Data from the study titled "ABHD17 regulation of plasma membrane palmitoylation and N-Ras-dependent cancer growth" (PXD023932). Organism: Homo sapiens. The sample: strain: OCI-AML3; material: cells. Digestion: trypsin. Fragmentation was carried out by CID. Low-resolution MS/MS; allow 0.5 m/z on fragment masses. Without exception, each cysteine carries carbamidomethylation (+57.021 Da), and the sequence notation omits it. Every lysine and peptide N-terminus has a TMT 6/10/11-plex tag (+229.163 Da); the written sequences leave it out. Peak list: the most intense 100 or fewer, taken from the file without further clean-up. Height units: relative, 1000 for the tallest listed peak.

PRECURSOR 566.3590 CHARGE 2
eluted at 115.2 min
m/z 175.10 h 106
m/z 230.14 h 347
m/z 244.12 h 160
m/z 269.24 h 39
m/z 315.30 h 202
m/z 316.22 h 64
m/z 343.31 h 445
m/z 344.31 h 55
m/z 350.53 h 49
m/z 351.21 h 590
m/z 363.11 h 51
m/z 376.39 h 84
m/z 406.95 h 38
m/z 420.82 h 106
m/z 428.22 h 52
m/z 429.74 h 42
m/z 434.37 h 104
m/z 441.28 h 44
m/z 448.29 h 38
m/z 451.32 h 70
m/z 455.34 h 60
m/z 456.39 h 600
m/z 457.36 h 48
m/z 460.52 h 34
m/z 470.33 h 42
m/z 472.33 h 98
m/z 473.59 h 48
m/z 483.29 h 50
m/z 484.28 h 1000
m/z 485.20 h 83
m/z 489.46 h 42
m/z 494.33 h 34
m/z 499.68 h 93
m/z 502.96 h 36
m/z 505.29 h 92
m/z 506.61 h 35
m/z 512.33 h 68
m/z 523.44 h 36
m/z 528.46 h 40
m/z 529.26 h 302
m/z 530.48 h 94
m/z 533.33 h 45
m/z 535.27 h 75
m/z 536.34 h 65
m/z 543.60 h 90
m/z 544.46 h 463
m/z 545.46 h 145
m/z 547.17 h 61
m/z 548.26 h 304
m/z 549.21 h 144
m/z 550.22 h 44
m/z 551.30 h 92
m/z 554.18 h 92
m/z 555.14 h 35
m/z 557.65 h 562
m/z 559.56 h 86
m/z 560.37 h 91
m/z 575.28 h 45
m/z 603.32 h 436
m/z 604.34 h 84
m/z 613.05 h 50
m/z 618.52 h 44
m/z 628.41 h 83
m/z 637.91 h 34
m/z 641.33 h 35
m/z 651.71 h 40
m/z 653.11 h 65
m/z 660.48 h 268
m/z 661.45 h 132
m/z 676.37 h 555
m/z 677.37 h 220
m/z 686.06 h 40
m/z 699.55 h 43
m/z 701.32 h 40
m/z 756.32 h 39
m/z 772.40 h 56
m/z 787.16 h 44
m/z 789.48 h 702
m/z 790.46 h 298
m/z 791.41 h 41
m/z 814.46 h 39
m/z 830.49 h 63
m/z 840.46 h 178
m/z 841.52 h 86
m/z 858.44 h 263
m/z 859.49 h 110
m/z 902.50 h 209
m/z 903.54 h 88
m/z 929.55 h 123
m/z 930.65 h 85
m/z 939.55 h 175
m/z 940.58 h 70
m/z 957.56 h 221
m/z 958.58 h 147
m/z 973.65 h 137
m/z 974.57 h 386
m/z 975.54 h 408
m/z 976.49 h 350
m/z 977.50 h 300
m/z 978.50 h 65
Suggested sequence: LLFGPTVR - 0.99
Formula: C51[13C]4H91N12[15N]O12
Calculated mass: 1130.7015 Da
Error: +1.7 ppm
Bond coverage: 6 of 7
Precursor neutral mass: 1130.703 Da
Order not fixed by the main ion series: P5-T6
Ion assignments: y1 = 175.10; a1 = 315.30; b1 = 343.31; y4-17 = 455.34; b2 = 456.39; b2+i = 457.36; y4 = 472.33; y5-17 = 512.33; y5 = 529.26; prec-18(2+) = 557.65; b3 = 603.32; b3+i = 604.34; b4 = 660.48; b4+i = 661.45; y6 = 676.37; y6+i = 677.37; y7-17 = 772.40; y7 = 789.48; y7+i = 790.46; b6-18 = 840.46; b6-18+i = 841.52; b6 = 858.44; b6+i = 859.49; b7-18 = 939.55; b7-18+i = 940.58; b7 = 957.56; b7+i = 958.58